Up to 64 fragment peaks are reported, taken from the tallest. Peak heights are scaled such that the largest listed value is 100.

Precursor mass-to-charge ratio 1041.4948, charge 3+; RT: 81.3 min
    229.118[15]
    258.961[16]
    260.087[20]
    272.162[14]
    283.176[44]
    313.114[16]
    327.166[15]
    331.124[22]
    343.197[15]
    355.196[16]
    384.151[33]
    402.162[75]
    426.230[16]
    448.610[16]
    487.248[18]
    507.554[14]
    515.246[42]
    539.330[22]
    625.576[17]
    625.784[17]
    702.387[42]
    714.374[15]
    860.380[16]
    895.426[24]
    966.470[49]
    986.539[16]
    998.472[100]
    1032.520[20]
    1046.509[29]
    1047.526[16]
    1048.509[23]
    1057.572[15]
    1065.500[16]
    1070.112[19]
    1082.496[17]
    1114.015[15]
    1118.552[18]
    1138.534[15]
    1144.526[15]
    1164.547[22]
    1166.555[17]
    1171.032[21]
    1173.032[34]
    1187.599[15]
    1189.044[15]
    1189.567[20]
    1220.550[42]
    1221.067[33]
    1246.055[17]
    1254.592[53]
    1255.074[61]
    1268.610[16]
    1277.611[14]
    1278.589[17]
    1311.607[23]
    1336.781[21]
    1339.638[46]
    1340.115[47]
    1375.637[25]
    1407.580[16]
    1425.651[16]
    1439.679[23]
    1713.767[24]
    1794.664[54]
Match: VATTAGLYGSN[Deamidated]LMEHTEIDHWLEFSATK
Confidence in the match: uncertain, 45%
Next best: none in contention
Peaks accounted for:
m/z 272.162: b3
m/z 355.196: b4-18
m/z 426.230: b5-18
m/z 1118.552: y9
m/z 1164.547: b21(2+)
m/z 1221.067: b22(2+)
m/z 1246.055: y21-18(2+)
m/z 1255.074: y21(2+)
m/z 1311.607: y22(2+)
m/z 1340.115: y23(2+)
m/z 1375.637: y24(2+)

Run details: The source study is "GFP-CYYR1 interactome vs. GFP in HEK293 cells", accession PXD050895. Species: Homo sapiens. Experimental condition: strain: HEK293; material: cell lysate; extract: GFP-Trap affinity pull-down. The sample was digested using trypsin. Instrument used: Q Exactive HF-X. Fragmentation used: HCD.